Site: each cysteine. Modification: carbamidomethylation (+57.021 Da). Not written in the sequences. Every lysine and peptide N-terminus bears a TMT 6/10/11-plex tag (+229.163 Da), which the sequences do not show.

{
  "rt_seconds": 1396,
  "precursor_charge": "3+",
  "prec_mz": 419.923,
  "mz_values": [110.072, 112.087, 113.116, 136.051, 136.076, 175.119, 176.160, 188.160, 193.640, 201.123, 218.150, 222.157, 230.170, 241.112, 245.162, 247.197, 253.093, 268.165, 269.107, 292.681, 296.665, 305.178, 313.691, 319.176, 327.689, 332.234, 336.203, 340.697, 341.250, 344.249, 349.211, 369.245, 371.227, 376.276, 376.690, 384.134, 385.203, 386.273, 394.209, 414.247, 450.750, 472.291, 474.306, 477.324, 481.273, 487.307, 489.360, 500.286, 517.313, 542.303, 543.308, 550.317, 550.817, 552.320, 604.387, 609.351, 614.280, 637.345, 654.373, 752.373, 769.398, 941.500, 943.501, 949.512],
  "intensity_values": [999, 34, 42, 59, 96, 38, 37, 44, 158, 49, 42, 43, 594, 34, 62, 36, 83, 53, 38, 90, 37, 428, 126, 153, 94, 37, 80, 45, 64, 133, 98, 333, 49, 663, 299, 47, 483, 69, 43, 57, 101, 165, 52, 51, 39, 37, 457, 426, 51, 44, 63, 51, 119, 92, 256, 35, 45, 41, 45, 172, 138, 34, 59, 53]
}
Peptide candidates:
* VTSHDLK: 0.70
Neutral mass: 1256.747 Da
What each peak is: 376.28 is y1 | 489.36 is y2 | 604.39 is y3 | 371.23 is y4++ | 517.31 is b3 | 654.37 is b4 | 327.69 is b4++ | 769.40 is b5 | 385.20 is b5++ | 414.25 is precursor-NH3+++ | 110.07 is immonium H | 230.17 is intact tag

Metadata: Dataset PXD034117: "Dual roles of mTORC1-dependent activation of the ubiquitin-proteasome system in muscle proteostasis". The sample analysed here came from Mus musculus. Recorded for this sample: material: skeletal muscle. Enzyme: trypsin. Instrument for these spectra: Q Exactive HF.